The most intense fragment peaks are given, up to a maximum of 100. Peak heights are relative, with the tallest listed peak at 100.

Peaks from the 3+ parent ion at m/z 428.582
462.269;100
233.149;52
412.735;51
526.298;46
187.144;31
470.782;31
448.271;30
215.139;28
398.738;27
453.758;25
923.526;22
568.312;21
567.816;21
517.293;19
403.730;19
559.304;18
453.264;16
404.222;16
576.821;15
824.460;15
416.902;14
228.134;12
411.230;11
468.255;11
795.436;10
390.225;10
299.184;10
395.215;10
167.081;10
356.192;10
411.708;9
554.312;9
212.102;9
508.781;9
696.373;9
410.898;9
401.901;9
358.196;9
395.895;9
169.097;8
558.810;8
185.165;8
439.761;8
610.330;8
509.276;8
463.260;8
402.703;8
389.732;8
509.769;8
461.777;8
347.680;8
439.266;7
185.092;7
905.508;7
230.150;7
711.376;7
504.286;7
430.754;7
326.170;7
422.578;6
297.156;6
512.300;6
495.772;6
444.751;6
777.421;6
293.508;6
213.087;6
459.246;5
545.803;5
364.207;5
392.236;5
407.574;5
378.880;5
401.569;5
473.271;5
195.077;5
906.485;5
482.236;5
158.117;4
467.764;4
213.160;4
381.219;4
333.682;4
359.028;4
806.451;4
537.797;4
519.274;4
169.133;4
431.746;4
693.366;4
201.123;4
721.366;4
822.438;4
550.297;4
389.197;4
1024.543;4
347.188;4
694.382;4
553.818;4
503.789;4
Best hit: KTKDHTLVQTI (99%)
Mods: none
Chemical formula: C56H98N16O18
Matched intensity: 50%
Bonds covered: 8 of 10
Protein: Ribosomal RNA processing protein 1 homolog B (RRP1B, Q14684)
Precursor neutral mass: 1282.724 Da
Order not fixed by the main ion series: K1-T2, K3-D4
Marked peaks:
- internal LV-CO, 185.165
- internal LV, 213.160
- y2-H2O, 215.139
- b4-H2O 2+, 228.134
- b2, 230.150
- y2, 233.149
- b5-NH3 2+, 297.156
- b6-H2O 2+, 347.188
- b6-NH3 2+, 347.680
- b6 2+, 356.192
- b7-H2O 2+, 403.730
- b7-NH3 2+, 404.222
- b7 2+, 412.735
- p-H2O 3+, 422.578
- b8-H2O 2+, 453.264
- b8-NH3 2+, 453.758
- b8 2+, 462.269
- b4, 473.271
- internal TKDH, 482.236
- b9-H2O 2+, 517.293
- b9 2+, 526.298
- b10-H2O 2+, 567.816
- b10-NH3 2+, 568.312
- b10 2+, 576.821
- b5, 610.330
- b6-H2O, 693.366
- b6, 711.376
- b7-H2O, 806.451
- b7, 824.460
- b8, 923.526

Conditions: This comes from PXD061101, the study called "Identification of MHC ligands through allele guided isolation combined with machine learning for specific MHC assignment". The material is from Homo sapiens. Sample conditions: strain: LP-1; material: cell line MHC class I immunopeptides; extract: 35% acetonitrile C18 elution. Data were acquired on peptides that had not been treated with a protease. Setup: Q Exactive, HCD.